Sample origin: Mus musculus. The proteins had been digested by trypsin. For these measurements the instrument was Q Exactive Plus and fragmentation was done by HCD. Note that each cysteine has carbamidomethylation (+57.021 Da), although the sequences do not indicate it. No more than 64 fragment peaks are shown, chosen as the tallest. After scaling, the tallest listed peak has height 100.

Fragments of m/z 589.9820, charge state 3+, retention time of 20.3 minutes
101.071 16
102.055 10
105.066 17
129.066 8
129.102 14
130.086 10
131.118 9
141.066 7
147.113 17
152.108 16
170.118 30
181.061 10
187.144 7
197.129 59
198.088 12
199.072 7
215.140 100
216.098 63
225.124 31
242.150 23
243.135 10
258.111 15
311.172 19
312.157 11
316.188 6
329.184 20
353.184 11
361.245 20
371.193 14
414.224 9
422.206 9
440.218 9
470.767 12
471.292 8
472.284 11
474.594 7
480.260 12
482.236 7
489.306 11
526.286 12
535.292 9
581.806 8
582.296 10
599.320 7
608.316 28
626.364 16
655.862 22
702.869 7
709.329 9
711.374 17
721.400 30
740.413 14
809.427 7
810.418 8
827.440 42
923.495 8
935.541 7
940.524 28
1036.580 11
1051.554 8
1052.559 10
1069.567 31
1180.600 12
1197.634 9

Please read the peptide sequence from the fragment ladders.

Precursor record: m/z 589.9820 | charge 3+ | neutral mass 1766.924 Da.

y series, read from the C-terminus, starting from water plus a proton (19.018):
y1 147.113: +128.095 = K
y ion 361.245: +214.132 = a gap that may be L/I + T (this step gives no order)
y ion 489.306: +128.061 = Q
y ion 626.364: +137.058 = H
y ion 740.413: +114.049 = N
y ion 827.440: +87.027 = S
y ion 940.524: +113.084 = L/I
y ion 1069.567: +129.043 = E
y ion 1197.634: +128.067 = Q
End of the y ladder to MH+: 570.30 = a gap, not read here

Together the steps give (570.30 Da)QELSNHQ(214.132 Da)K, with each open stretch written as its mass. L = Leu or Ile.

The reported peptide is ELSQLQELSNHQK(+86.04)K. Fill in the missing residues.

The gap of 570.30 is ELSQL, calculated 570.301.
The gap of 214.132 is K(+86.04), calculated 214.132.
The whole peptide comes to 1766.916 Da, against 1766.924 measured.

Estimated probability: 90%
Fragment matches: y1 at 147.113, y2 at 361.245, y3 at 489.306, y4 at 626.364, y5 at 740.413, y6 at 827.440, y6²⁺ at 414.224, y7 at 940.524, y7²⁺ at 470.767, y8 at 1069.567, y8²⁺ at 535.292, y9 at 1197.634, y9²⁺ at 599.320, y10²⁺ at 655.862, y11³⁺ at 480.260, b2 at 243.135, y1-H2O at 129.102, y1-NH3 at 130.086, y3-H2O at 471.292, y3-NH3 at 472.284, y6-H2O at 809.427, y6-NH3 at 810.418, y8-H2O at 1051.554, y8-H2O²⁺ at 526.286, y9-NH3 at 1180.600, y11-NH3²⁺ at 711.374, b2-H2O at 225.124, b3-H2O at 312.157, b4-H2O at 440.218, b8-H2O at 923.495, a1 at 102.055, a2 at 215.140, internal SQ-H2O at 198.088, internal SQ at 216.098, internal QL at 242.150, internal QE at 258.111, internal LSQ-H2O at 311.172, internal LSQ at 329.184, internal LQE-H2O at 353.184, internal LQE at 371.193, immonium Q at 101.071, y8-H2O iso1 at 1052.559